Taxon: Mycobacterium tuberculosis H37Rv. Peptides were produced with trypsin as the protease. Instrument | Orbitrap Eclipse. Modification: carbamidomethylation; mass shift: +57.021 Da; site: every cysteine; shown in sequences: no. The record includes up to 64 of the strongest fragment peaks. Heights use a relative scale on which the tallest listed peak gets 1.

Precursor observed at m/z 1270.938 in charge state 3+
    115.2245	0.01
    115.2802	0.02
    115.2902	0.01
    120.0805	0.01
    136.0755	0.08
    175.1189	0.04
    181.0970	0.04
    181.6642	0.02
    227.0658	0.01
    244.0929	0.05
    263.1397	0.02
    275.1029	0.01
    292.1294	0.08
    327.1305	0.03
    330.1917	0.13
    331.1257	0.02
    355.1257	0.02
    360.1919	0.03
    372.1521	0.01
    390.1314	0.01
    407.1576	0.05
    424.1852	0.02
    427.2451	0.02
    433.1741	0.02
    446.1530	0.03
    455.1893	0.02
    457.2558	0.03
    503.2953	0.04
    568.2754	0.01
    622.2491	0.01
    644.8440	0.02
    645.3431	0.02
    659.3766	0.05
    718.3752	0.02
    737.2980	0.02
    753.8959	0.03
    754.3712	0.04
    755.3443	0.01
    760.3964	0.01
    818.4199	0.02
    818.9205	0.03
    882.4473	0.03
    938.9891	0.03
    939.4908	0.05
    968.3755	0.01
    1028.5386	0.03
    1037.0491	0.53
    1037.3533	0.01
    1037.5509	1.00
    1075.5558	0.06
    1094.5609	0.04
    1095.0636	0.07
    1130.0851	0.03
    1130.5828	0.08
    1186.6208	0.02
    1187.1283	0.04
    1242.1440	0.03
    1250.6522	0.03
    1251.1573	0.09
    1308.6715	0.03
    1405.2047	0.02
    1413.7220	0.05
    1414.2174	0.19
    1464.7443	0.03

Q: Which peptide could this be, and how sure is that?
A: YQDQSDFTPNDQLADPVLQEAFGRPFAGAESLQR
How sure: very high, 99%
Alternatives: none found

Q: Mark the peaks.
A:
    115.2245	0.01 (?)
    115.2802	0.02 (?)
    115.2902	0.01 (?)
    120.0805	0.01 (Imm-F)
    136.0755	0.08 (Imm-Y)
    175.1189	0.04 (y1+)
    181.0970	0.04 (?)
    181.6642	0.02 (?)
    227.0658	0.01 (?)
    244.0929	0.05 (?)
    263.1397	0.02 (?)
    275.1029	0.01 (b2-NH3+)
    292.1294	0.08 (b2+)
    327.1305	0.03 (int(PND))
    330.1917	0.13 (?)
    331.1257	0.02 (int(DQS))
    355.1257	0.02 (?)
    360.1919	0.03 (?)
    372.1521	0.01 (int(QDQ))
    390.1314	0.01 (b3-NH3+)
    407.1576	0.05 (b3+)
    424.1852	0.02 (?)
    427.2451	0.02 (?)
    433.1741	0.02 (?)
    446.1530	0.03 (int(DQSD))
    455.1893	0.02 (int(PNDQ))
    457.2558	0.03 (?)
    503.2953	0.04 (y4+)
    568.2754	0.01 (int(PNDQL))
    622.2491	0.01 (b5+)
    644.8440	0.02 (y12++)
    645.3431	0.02 (y12++ iso1)
    659.3766	0.05 (?)
    718.3752	0.02 (y13++)
    737.2980	0.02 (?)
    753.8959	0.03 (y14++)
    754.3712	0.04 (?)
    755.3443	0.01 (?)
    760.3964	0.01 (y7+)
    818.4199	0.02 (y15++)
    818.9205	0.03 (y15++ iso1)
    882.4473	0.03 (y16++)
    938.9891	0.03 (y17++)
    939.4908	0.05 (y17++ iso1)
    968.3755	0.01 (?)
    1028.5386	0.03 (y19-NH3++)
    1037.0491	0.53 (y19++)
    1037.3533	0.01 (?)
    1037.5509	1.00 (y19++ iso1)
    1075.5558	0.06 (y10+)
    1094.5609	0.04 (y20++)
    1095.0636	0.07 (y20++ iso1)
    1130.0851	0.03 (y21++)
    1130.5828	0.08 (y21++ iso1)
    1186.6208	0.02 (y22++)
    1187.1283	0.04 (y22++ iso1)
    1242.1440	0.03 (y23-NH3++)
    1250.6522	0.03 (y23++)
    1251.1573	0.09 (?)
    1308.6715	0.03 (?)
    1405.2047	0.02 (y26-NH3++)
    1413.7220	0.05 (y26++)
    1414.2174	0.19 (?)
    1464.7443	0.03 (?)

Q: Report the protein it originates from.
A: Probable serine protease HtrA1 (htrA1, O06291), residues 79 to 112.

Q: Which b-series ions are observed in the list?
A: b2, b3 and b5.

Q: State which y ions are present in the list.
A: y1, y4, y7, y10, y12, y13, y14, y15, y16, y17, y19, y20, y21, y22, y23 and y26.

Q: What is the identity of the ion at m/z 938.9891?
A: m/z 938.9891: y17++, the last 17 residues (LQEAFGRPFAGAESLQR), charge 2+.